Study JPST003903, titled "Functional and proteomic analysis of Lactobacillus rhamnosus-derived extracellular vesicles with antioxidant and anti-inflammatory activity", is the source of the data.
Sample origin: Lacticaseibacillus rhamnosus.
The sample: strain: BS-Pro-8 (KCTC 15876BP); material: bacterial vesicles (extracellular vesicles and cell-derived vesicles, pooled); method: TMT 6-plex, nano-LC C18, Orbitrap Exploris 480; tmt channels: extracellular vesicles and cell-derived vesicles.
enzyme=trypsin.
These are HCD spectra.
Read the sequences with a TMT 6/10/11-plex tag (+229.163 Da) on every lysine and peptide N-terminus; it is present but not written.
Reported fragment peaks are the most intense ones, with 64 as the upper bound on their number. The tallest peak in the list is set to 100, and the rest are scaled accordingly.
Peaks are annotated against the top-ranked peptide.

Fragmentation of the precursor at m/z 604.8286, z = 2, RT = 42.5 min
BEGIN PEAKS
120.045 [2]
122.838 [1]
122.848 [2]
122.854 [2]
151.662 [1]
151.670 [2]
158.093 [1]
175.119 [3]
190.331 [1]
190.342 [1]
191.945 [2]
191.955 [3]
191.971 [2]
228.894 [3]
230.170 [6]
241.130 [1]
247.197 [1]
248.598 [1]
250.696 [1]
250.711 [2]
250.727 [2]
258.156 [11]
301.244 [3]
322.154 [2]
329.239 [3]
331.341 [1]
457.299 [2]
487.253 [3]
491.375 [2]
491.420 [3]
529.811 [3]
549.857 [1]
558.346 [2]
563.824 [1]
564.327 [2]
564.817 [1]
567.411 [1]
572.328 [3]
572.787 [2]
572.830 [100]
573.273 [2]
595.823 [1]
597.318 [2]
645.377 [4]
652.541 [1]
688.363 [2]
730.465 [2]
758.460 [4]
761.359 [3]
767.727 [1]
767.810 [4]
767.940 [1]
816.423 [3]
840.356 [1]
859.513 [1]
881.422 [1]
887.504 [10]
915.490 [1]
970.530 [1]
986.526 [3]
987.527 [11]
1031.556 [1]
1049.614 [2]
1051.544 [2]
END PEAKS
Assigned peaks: 175.119 -> y1, 322.154 -> y2, 329.239 -> b1, 457.299 -> b2, 558.346 -> b3, 645.377 -> b4, 758.460 -> b5, 887.504 -> b6, 158.093 -> y1-NH3, 258.156 -> y2-CH4SO, 688.363 -> y6-CH4SO, 816.423 -> y7-CH4SO, 301.244 -> a1, 730.465 -> a5, 859.513 -> a6, 572.830 -> p-CH4SO^2+, 595.823 -> p-H2O^2+, 230.170 -> tag ion
Plausible peptides:
  VQTSIEM[+15.9949]R - 90%
Modified residues: oxidation on M7 | Calculated mass: 1207.6434 Da | Precursor mass error: -0.6 ppm | Bond coverage: 7 of 7 | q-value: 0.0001 | Species: Lacticaseibacillus rhamnosus | Observed mass: 1207.643 Da | Order not shown by the fragments: none